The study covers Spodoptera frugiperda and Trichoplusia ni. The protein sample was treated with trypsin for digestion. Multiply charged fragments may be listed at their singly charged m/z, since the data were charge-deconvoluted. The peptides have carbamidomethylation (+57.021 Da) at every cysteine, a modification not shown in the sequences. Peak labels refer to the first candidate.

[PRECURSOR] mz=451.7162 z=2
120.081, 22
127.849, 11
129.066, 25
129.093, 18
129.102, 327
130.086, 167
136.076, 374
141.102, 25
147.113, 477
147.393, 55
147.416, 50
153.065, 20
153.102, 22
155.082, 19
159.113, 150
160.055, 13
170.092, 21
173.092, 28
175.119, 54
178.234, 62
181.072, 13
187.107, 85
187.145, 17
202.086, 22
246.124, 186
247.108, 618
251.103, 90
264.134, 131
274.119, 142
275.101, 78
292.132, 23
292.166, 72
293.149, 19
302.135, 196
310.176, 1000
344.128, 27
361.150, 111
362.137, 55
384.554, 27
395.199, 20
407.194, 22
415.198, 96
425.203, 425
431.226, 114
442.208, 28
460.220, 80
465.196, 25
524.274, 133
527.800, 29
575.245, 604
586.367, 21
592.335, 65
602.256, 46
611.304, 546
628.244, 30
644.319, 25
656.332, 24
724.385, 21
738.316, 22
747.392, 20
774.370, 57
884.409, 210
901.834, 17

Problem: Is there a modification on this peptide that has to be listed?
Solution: None.

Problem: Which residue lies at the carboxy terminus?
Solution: Lysine (K).

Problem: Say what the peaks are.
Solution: y1-H2O 129.102, y1-NH3 130.086, imm. Y 136.076, y1 147.113, internal SV-CO 159.113, internal SV 187.107, internal YS 251.103, a2 264.134, b2-H2O 274.119, b2-NH3 275.101, b2 292.132, y2-H2O 292.166, y2-NH3 293.149, internal SVD 302.135, y2 310.176, b3-H2O 361.150, b3-NH3 362.137, y3-H2O 407.194, y3 425.203, b4-H2O 460.220, internal YSVD 465.196, y4 524.274, b5-H2O 575.245, y5 611.304, b6-H2O 738.316, y6 774.370

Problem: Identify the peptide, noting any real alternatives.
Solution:
1) QYSVDYK (0.99)

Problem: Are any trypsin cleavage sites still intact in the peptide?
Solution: Zero.

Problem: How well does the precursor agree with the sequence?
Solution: The mass error is -0.3 ppm, as the calculated m/z is 451.7164.